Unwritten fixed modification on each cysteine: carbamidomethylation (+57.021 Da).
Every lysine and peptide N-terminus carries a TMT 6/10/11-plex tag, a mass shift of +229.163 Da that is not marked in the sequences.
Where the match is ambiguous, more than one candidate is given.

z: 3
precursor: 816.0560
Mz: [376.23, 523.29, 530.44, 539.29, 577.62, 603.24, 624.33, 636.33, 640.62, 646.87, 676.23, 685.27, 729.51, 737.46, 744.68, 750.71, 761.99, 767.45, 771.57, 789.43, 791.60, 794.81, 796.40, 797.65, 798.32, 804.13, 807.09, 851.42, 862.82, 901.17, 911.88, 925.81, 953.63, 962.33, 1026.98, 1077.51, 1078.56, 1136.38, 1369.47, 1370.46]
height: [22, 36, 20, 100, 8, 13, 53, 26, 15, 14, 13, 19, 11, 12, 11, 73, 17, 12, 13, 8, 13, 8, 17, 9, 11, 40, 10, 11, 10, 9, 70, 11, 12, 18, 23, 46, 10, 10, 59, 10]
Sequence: SQDADS(ph)PGSSGAPENLTFK (prob. 0.85) / S(ph)QDADSPGSSGAPENLTFK (prob. 0.10)
Mods: phosphorylation on S6 | Chemical formula: C95[13C]8H163N24[15N]2O40P | Theoretical neutral mass: 2445.1467 Da | Error: -0.2 ppm | Explained intensity: 71% | From protein: Afadin (AFDN, P55196) | Observed mass: 2445.146 Da | Order not shown by the fragments: S1-S6, P7-S9, S10-A12, P13-E14
Peak labels (top candidate): 376.23 is y1, 523.29 is y2, 624.33 is y3, 737.46 is y4, 851.42 is y5, 1077.51 is y7, 539.29 is y7(2+), 646.87 is y10(2+), 767.45 is y13(2+), 577.62 is b9(2+), 1369.47 is b12, 798.32 is b14(2+), 911.88 is b16(2+), 962.33 is b17(2+), 1136.38 is b9-18, 640.62 is b11-18(2+), 636.33 is b12-98(2+), 676.23 is b12-18(2+), 789.43 is b14-18(2+), 862.82 is b16-98(2+), 953.63 is b17-18(2+), 1026.98 is b18-18(2+), 603.24 is y9(2+) or a4, 685.27 is b12(2+) or b13-98(2+), 1078.56 is y7 M+1, 1370.46 is b12 M+1

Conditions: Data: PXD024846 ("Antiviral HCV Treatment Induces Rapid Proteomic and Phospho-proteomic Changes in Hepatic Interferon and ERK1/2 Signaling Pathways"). The biological material was derived from Homo sapiens. Conditions of this sample: material: liver biopsy; clinical group: chronic hepatitis C virus infection; treatment: before and after direct-acting antiviral therapy mixed in TMT plex. Data acquired on Orbitrap Fusion. Fragments were measured at unit resolution, so match them within 0.5 m/z.